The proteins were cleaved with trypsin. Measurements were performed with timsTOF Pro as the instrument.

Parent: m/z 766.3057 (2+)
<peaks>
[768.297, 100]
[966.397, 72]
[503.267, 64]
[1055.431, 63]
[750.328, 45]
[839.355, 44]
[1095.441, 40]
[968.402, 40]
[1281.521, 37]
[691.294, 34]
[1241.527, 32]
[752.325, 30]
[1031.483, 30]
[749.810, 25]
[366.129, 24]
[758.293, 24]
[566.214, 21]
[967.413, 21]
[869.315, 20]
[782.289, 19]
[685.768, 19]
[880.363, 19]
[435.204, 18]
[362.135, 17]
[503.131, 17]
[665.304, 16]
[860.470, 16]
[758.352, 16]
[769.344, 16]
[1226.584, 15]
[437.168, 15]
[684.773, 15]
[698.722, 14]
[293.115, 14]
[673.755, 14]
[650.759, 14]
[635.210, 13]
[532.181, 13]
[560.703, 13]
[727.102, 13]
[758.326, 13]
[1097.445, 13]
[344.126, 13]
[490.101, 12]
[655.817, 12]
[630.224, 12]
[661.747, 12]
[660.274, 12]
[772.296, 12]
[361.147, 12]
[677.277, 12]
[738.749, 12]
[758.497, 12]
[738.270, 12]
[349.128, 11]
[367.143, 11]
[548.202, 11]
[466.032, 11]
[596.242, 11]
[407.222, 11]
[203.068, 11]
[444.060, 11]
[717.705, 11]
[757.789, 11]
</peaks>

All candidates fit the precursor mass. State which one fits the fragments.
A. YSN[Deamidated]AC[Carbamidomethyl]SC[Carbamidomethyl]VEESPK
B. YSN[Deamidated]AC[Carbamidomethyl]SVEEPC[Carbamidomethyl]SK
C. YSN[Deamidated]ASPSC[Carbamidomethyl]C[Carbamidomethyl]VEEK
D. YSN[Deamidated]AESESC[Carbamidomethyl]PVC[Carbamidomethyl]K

Candidate D: YSN[Deamidated]AESESC[Carbamidomethyl]PVC[Carbamidomethyl]K.

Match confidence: confident
Labelled peaks: 366.129 is b3, 437.168 is b4, 503.267 is y4, 548.202 is b5-H2O, 566.214 is b5, 684.773 is y12^2, 750.328 is y6, 757.789 is prec-NH3^2, 782.289 is b7, 869.315 is b8, 966.397 is y8, 1095.441 is y9, 1281.521 is y11